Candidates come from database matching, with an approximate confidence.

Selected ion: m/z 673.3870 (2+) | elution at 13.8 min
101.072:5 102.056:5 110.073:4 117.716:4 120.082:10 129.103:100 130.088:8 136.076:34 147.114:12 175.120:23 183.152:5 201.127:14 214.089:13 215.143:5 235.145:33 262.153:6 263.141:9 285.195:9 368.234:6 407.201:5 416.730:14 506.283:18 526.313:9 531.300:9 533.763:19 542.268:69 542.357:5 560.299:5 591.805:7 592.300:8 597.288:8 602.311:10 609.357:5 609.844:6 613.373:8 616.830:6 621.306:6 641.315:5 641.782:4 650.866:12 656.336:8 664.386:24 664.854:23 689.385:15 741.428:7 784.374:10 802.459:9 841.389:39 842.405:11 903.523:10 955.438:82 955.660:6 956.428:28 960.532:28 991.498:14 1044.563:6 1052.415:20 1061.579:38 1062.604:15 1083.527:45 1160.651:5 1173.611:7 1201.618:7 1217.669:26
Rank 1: KGVTGTIYHTLR [0.99]
Modified residues: none
Formula: C60H100N18O17
Intensity explained: 24%
Cleavages seen: 8 of 11
Protein match: Alanine--tRNA ligase (alaS, A0A8S0WYL7)
Protein positions: 524-535
Organism: Acididesulfobacillus acetoxydans
Observed mass: 1344.759 Da
Fragment assignments: 110.07 [H immonium]; 136.08 [Y immonium]; 175.12 [y1+]; 285.20 [b3+]; 368.23 [b4-H2O+]; 526.31 [y4+]; 531.30 [y9++]; 664.39 [parent-H2O++]; 689.39 [y5+]; 802.46 [y6+]; 960.53 [y8+]; 1044.56 [y9-NH3+]; 1061.58 [y9+]; 1160.65 [y10+]; 1217.67 [y11+]

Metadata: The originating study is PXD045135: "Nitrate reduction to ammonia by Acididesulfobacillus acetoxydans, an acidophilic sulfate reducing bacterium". The biological source of the sample is Acididesulfobacillus acetoxydans. Sample conditions: strain: DSM 29876; material: cells; medium: anoxic basal medium with glycerol and yeast extract; time: mid-exponential phase; treatment: nitrate as electron acceptor (20 mM nitrate). Digest: trypsin. Measured on Orbitrap Exploris 480 (HCD).